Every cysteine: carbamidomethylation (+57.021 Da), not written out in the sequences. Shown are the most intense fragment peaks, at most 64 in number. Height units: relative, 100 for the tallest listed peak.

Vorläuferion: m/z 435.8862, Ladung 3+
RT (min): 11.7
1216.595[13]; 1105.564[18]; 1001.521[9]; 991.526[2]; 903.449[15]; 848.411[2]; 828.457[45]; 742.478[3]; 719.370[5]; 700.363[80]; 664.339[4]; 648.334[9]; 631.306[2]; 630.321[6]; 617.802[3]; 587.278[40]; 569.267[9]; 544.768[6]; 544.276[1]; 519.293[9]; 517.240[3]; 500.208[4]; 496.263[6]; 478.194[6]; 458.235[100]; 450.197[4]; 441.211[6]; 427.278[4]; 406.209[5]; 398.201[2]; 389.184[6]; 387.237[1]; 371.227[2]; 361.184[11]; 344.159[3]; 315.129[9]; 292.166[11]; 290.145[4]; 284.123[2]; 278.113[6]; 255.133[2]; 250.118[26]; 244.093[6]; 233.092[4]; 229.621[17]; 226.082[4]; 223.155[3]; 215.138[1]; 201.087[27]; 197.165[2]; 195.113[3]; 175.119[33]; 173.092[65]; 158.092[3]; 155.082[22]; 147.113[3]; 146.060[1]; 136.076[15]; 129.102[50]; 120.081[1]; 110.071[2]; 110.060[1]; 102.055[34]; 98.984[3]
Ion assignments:
* 175.119 = y1
* 290.145 = y2
* 361.184 = y3
* 458.235 = y4
* 229.621 = y4^2+
* 587.278 = y5
* 700.363 = y6
* 828.457 = y7
* 991.526 = y8
* 496.263 = y8^2+
* 1105.564 = y9
* 617.802 = y10^2+
* 201.087 = b2
* 315.129 = b3
* 478.194 = b4
* 719.370 = b6
* 848.411 = b7
* 158.092 = y1-NH3
* 344.159 = y3-NH3
* 441.211 = y4-NH3
* 569.267 = y5-H2O
* 544.276 = y9-H2O^2+
* 544.768 = y9-NH3^2+
* 1216.595 = y10-H2O
* 173.092 = a2
* 450.197 = a4
* 226.082 = EN-H2O internal
* 244.093 = EN internal
* 250.118 = NY-CO internal
* 278.113 = NY internal
* 284.123 = PAD internal
* 292.166 = YK internal
* 371.227 = KIE internal
* 406.209 = NYK internal
* 519.293 = NYKI internal
* 102.055 = imm(E)
* 136.076 = imm(Y)
Potential peptides: {"AENYKIEPADR": "99%"}
Modifications: none | Chemical formula: C56H88N16O20 | Monoisotopic mass: 1304.6361 Da | Matched intensity: 79% | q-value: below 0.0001 | Protein: Ubiquitin-activating enzyme E1 1 (SMACR_01774, A0A8S9A3E3) | Organism: Sordaria macrospora

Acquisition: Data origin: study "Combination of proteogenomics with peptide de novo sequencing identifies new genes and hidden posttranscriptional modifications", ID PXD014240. Sample: Sordaria macrospora. Experimental condition: strain: R19027 (wild type); genotype: wild type; genome: PRJNA391581; material: mycelium; time: 7 days; medium: BMM liquid medium; method: trypsin digestion, pH 8. Digestion enzyme: trypsin.